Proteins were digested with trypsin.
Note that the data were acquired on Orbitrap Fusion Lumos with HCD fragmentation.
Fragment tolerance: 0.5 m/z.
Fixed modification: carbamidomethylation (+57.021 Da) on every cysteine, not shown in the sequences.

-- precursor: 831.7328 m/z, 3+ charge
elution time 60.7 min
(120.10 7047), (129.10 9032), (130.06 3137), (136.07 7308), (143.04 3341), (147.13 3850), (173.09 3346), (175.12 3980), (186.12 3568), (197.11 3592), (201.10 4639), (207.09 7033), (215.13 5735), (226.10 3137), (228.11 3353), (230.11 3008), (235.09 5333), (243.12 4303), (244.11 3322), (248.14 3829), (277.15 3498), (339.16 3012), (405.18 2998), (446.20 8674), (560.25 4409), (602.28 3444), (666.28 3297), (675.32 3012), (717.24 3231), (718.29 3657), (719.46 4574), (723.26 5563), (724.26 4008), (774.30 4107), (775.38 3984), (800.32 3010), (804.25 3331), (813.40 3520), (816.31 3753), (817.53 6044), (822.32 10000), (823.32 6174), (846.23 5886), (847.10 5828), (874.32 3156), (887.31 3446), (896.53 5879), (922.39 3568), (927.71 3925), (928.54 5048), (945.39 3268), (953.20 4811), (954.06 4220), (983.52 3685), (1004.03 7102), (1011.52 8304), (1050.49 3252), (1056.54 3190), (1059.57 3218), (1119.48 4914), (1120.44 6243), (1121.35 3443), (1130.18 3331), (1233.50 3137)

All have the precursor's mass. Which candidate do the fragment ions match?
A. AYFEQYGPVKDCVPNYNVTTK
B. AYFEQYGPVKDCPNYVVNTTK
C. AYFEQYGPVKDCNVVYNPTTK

C fits best. How many b and y ions match? 10 for A, 10 for B and 14 for C.

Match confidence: 0.99
What each peak is: y1 +K (147.13), y2 +T (248.14), y4 +PT (446.20), y5 +N (560.25), y6 +Y (723.26), y7 +V (822.32), y18^2 (1056.54), y19^2 +F (1130.18), b2 +AY (235.09), y1-H2O (129.10), a2 (207.09), imm. F (120.10), imm. Y (136.07), y7 isotope (823.32)